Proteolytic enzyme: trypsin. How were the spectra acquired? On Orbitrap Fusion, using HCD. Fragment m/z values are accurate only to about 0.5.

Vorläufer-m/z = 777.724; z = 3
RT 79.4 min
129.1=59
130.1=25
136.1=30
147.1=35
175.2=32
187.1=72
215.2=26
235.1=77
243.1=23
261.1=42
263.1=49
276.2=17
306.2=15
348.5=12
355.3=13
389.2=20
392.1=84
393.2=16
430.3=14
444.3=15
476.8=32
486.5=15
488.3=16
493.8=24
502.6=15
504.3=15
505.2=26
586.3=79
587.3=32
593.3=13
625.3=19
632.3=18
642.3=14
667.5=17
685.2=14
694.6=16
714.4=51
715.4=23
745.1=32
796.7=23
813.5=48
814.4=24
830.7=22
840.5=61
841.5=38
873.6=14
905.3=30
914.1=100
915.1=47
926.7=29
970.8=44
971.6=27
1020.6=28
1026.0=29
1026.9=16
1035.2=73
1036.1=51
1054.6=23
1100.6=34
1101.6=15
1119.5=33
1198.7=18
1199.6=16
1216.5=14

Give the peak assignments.
y(1)	147.1
y(2)	276.2
y(3)	389.2
y(4)	504.3
y(5)	632.3
y(7)	873.6
y(8)	1020.6
y(9)	1119.5
y(14)++	840.5
y(15)++	914.1
y(16)++	970.8
y(17)++	1035.2
y(18)++	1100.6
b(2)	263.1
b(3)	392.1
b(4)	505.2
y(1)-H2O	129.1
y(17)-H2O++	1026.0
a(2)	235.1
b(3) iso1	393.2

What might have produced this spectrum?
{"MMEIFSETKDVFQLKDLEK": "99%"}

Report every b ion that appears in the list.
b2, b3 and b4.

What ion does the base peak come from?
The peak at m/z 914.1 is assigned to y(15)++, which represents the last 15 residues (FSETKDVFQLKDLEK), charge 2+.

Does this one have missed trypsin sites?
Cleavage was missed after K9 and K15, for a total of 2.